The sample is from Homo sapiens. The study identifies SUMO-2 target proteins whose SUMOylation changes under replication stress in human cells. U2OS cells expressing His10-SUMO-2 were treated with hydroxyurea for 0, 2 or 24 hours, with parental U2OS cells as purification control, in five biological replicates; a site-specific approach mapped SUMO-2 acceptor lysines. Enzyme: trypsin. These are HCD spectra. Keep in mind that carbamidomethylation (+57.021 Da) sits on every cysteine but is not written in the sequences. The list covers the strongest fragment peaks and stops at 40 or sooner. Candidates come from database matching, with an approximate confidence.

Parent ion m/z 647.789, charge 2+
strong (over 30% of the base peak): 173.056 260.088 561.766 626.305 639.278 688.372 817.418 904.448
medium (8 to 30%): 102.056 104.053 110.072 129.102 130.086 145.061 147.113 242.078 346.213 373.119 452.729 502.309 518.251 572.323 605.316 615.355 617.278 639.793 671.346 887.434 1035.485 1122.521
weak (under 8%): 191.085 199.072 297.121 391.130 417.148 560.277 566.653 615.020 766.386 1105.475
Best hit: (+43.01)-ESMSEADRAQK
Conf.: 99%
Modified residues: carbamylation on the N-terminus
Formula: C49H83N17O22S
Calculated monoisotopic mass: 1293.5619 Da
Share of listed intensity explained: 75%
Bonds covered: 8 of 10
Taxon: Homo sapiens
Fragment annotation: immonium E 102.056; immonium M 104.053; y1-18 129.102; y1-17 130.086; a1 145.061; y1 147.113; b1 173.056; b2-18 242.078; b2 260.088; y3 346.213; b3-18 373.119; b3 391.130; y8^2 452.729; y4 502.309; y9^2 518.251; y10^2 561.766; precursor-17^2 639.278; y6-17 671.346; y6 688.372; y7 817.418; y8 904.448; y9 1035.485; y10 1122.521